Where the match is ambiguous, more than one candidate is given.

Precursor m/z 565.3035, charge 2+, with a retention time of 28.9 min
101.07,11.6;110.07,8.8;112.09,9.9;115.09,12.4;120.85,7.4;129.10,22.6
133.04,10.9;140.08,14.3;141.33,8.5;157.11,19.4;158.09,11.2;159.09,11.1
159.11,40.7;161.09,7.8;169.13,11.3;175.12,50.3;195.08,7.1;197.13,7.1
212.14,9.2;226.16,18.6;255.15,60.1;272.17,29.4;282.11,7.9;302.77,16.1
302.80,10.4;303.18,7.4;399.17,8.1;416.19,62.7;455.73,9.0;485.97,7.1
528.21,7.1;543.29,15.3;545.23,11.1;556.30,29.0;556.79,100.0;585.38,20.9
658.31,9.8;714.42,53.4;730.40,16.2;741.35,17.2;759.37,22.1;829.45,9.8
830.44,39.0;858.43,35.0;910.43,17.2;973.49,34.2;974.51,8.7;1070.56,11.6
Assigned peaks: {"y1": 175.12, "y2": 272.17, "y5": 585.38, "y6": 714.42, "y7": 829.45, "y9": 973.49, "b4": 416.19, "b5": 545.23, "b6": 658.31, "b7": 759.37, "b8": 858.43, "y1-H2O": 157.11, "y1-NH3": 158.09, "y2-NH3": 255.15, "b4-NH3": 399.17, "b5-NH3": 528.21, "b7-H2O": 741.35, "a8": 830.44, "precursor-H2O++": 556.30, "precursor-NH3++": 556.79, "VP-CO internal": 169.13, "VP internal": 197.13, "imm R-NH3": 112.09}
Best candidate: RGSDELTVPR
Certainty: confident, 99%
Mass error: +3.3 ppm
Residues the ladder does not order: G2-S3

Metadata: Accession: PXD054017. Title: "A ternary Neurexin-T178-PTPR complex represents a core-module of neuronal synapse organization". Species listed for the study: Mus musculus and Rattus norvegicus. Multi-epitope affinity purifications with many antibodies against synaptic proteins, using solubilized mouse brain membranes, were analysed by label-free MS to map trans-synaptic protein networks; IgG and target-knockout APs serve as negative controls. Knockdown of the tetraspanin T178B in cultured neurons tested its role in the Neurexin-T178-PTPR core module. Protease for the digest: trypsin. Precursor fragmentation: HCD.